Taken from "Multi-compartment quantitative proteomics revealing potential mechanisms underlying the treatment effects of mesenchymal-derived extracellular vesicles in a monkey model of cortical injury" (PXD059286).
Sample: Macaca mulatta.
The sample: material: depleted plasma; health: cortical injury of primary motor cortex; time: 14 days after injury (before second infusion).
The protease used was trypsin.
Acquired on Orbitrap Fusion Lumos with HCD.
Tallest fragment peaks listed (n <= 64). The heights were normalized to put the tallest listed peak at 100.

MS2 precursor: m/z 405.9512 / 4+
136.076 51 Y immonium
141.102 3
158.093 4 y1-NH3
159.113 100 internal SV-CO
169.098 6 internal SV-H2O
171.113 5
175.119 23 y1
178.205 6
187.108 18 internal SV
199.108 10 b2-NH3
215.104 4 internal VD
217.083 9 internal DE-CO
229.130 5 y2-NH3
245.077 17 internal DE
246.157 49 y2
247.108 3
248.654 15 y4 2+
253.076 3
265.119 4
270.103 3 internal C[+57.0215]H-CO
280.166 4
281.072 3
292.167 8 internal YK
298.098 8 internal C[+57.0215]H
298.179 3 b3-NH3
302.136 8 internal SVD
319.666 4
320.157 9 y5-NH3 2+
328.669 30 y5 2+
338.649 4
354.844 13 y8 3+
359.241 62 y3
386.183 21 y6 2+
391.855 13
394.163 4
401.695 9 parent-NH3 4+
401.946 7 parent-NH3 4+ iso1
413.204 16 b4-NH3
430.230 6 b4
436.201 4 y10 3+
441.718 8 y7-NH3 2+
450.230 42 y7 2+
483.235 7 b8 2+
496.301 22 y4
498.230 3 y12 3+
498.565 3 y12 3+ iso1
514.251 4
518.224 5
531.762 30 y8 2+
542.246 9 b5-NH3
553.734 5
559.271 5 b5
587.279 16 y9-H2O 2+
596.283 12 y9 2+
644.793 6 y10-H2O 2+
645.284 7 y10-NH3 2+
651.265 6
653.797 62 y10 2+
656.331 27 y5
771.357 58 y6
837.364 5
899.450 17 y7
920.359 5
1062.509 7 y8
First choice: KSVDEYKDC[+57.0215]HLAR (99%)
Modifications: carbamidomethylation on C9 | Molecular formula: C68H109N21O23S | Explained intensity: 91% | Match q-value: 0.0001